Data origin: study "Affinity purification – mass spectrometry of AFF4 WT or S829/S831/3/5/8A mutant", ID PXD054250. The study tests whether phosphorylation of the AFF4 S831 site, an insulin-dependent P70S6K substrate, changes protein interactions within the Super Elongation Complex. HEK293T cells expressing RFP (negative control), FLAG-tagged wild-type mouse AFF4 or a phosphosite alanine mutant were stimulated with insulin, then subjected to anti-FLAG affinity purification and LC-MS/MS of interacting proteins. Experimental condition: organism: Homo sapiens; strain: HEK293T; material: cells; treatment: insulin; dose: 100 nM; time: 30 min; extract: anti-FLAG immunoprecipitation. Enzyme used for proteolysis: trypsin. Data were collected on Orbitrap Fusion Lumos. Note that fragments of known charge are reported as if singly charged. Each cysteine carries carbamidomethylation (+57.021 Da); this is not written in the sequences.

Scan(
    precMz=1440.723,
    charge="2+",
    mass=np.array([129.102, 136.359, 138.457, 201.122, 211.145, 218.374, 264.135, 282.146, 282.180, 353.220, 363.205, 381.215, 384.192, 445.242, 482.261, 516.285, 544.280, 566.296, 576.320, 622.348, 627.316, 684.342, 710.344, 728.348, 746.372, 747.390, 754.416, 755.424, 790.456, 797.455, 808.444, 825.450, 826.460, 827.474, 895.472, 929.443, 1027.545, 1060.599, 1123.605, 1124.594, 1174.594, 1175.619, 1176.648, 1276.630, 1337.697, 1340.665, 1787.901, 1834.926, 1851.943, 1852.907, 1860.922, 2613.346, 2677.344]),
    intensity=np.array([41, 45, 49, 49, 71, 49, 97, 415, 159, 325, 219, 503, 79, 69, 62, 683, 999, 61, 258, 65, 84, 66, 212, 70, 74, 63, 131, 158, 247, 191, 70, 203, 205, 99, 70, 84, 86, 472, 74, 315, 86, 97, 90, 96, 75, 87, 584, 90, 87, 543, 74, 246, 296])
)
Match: SNTKVAQHEGQQDLNTTRHMNVELK at M+2 [0.50]; else SN[+0.9840]TKVAQHEGQQDLNTTRHMNVELK at M+1 [0.05]
Deamidation and a 13C precursor both add about 1 Da.
Annotated peaks, assuming the first: 129.102 y1-18 | 1852.907 b17 | 2677.344 y23